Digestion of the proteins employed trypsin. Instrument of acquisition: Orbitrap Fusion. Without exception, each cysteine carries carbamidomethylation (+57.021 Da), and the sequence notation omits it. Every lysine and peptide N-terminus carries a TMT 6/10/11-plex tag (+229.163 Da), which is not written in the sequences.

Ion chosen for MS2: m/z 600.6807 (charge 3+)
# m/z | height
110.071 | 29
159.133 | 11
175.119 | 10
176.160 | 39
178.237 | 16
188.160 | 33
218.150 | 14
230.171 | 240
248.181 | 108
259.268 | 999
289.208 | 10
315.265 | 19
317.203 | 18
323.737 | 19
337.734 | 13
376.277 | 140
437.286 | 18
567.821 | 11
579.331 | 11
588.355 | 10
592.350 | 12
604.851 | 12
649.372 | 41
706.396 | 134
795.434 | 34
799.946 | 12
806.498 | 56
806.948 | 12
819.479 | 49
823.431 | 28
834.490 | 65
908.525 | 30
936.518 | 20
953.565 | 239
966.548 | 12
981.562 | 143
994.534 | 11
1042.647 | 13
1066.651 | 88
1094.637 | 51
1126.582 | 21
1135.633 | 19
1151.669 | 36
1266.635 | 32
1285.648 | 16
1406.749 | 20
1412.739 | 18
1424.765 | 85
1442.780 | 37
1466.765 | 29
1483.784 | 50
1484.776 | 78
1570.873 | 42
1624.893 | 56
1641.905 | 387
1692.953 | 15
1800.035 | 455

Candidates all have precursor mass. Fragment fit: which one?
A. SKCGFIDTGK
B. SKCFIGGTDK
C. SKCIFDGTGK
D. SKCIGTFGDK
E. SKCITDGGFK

(B)
Matched b and y ions per candidate: 9 for A, 15 for B, 9 for C, 7 for D and 7 for E.

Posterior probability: 0.99
Fragment assignments:
ion	m/z
p	1800.035
whole tag	230.171
a_4	953.565
b_4	981.562
y_1	376.277
y_5	706.396
a_5	1066.651
b_9	1424.765
b_3	834.490
a_3	806.498
b_5	1094.637
y_6	819.479
y_4	649.372
b_6	1151.669
y_8	1126.582
b_9-H2O	1406.749
b_1	317.203
b_2^2	337.734
y_7	966.548
b_7^2	604.851
y_3	592.350
b_6-NH3^2	567.821
a_1	289.208